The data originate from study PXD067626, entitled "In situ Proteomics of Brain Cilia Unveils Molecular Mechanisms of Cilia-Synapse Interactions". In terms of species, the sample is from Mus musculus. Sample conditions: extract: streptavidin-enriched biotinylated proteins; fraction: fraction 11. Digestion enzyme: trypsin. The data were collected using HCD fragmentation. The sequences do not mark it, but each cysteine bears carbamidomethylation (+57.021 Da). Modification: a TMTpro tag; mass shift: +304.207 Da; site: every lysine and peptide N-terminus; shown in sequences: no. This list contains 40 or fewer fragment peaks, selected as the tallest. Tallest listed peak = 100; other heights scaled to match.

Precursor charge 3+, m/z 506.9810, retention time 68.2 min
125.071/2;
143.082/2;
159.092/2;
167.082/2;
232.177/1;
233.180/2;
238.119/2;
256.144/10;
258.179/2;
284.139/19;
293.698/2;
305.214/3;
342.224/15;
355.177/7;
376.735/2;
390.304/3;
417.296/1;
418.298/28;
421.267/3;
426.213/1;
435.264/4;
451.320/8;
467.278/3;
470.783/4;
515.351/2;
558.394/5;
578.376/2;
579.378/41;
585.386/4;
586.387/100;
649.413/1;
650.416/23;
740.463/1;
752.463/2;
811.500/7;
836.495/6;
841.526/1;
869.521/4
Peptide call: IPAPWAAGK
Match confidence: near certain
Formula: C60[13C]14H117N13[15N]4O16 | Precursor error: -0.2 ppm | Intensity explained: 82% | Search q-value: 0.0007 | Source protein: HECT domain E3 ubiquitin protein ligase 4 (Hectd4, E9Q2E4) | Protein positions: 1060-1068 | Organism: Mus musculus | Stretches of unproven order: A7-G8
Matched peaks:
- internal-AA, 143.08
- imm. W, 159.09
- internal-PW-28, 256.14
- internal-PW, 284.14
- tag ion, 305.21
- internal-APW, 355.18
- a1, 390.30
- b1, 418.30
- internal-APWA, 426.21
- y1, 451.32
- y6(2+), 467.28
- b2, 515.35
- a3, 558.39
- y3, 579.38
- b3, 586.39
- y4, 650.42
- y5, 836.50
- a5, 841.53
- b5, 869.52